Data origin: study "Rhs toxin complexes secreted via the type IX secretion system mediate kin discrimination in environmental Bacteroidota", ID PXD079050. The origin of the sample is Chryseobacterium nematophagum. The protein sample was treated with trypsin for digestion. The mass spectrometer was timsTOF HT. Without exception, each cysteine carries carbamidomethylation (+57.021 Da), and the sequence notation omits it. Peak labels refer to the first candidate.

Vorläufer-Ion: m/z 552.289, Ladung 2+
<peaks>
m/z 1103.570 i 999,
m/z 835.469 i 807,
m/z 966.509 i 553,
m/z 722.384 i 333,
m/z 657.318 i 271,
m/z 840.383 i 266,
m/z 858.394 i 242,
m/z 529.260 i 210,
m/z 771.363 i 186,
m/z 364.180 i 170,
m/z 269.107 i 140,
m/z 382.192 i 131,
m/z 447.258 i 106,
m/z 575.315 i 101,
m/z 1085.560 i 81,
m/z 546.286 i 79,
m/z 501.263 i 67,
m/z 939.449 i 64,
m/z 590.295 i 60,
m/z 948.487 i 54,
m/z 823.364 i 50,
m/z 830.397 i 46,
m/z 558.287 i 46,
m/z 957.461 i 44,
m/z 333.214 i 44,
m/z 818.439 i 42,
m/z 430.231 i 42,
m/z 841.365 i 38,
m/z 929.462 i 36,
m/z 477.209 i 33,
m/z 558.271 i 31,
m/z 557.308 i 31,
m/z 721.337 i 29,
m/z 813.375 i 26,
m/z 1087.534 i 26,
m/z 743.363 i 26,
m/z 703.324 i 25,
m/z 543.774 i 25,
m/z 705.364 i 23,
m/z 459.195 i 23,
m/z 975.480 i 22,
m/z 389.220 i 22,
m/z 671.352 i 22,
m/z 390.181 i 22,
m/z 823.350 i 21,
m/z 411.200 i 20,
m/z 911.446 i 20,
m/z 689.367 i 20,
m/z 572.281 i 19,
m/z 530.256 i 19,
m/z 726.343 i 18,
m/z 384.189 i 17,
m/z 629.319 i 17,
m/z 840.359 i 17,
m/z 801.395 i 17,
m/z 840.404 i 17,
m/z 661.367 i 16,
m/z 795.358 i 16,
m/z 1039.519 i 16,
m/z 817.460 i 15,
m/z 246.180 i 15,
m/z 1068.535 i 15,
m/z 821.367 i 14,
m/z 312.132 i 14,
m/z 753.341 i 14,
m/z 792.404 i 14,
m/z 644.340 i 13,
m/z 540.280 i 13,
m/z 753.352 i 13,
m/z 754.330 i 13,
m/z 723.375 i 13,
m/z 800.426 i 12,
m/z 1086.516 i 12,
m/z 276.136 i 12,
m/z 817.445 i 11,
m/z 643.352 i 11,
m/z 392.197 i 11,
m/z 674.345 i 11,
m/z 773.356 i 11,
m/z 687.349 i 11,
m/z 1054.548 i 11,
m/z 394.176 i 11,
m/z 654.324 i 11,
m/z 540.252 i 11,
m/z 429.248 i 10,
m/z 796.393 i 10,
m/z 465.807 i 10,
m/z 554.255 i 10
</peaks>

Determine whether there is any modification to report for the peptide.
No modification to report.

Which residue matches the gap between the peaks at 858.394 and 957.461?
That is a gap of 99.067, so it matches valine (V) (residue mass 99.068).

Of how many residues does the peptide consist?
9 residues in total.

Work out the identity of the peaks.
1103.570: prec, 835.469: y7, 966.509: y8, 722.384: y6, 657.318: b5, 840.383: b7-18, 858.394: b7, 529.260: b4, 771.363: b6, 364.180: b3-18, 269.107: b2, 382.192: b3, 447.258: y4, 575.315: y5, 501.263: a4, 939.449: b8-18, 830.397: a7, 558.287: y5-17, 957.461: b8, 333.214: y3, 818.439: y7-17, 430.231: y4-17, 841.365: b7-17, 929.462: a8, 477.209: FQNS internal, 557.308: y5-18, 743.363: a6, 543.774: prec-17^2, 705.364: y6-17, 389.220: LFQ internal, 390.181: FQN internal, 629.319: a5, 817.460: y7-18, 246.180: y2, 753.352: b6-18, 754.330: b6-17, 276.136: FQ internal, 429.248: y4-18

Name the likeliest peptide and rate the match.
HMLFQNSVK [99%]

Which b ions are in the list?
b2, b3, b4, b5, b6, b7 and b8.

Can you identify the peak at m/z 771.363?
m/z 771.363 is assigned as b6, that is, the first 6 residues (HMLFQN), charge 1+.